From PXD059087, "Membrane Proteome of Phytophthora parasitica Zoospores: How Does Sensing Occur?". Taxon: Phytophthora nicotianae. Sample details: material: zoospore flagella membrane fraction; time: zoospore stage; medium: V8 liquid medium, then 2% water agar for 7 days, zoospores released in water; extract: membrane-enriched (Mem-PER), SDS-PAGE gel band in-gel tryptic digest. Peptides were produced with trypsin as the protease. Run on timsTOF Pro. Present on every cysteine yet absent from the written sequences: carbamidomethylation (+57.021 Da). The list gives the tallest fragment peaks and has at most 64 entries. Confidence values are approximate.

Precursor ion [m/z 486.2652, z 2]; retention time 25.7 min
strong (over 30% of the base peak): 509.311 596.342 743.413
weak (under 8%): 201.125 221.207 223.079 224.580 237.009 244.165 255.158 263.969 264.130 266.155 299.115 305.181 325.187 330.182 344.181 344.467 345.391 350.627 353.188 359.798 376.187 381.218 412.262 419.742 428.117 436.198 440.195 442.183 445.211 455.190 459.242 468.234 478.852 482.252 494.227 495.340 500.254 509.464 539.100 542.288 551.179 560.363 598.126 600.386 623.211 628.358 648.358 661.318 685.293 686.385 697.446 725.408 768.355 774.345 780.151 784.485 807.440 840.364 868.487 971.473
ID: DLFSPPAPK, probability 0.98
Mods: none
Formula: C46H70N10O13
Error: +3.6 ppm
Matched intensity: 71%
Bond coverage: 5 of 8
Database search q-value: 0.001
Protein: Uncharacterized protein (AM587_10015371, W2L5V4)
Protein's organism: Phytophthora nicotianae
Precursor neutral mass: 970.516 Da
Cleavage: one end was not made by the enzyme
Peaks accounted for:
244.165,y2
412.262,y4
509.311,y5
255.158,y5(2+)
596.342,y6
743.413,y7
376.187,b3
725.408,y7-H2O
419.742,y8-H2O(2+)
445.211,b4-H2O
201.125,a2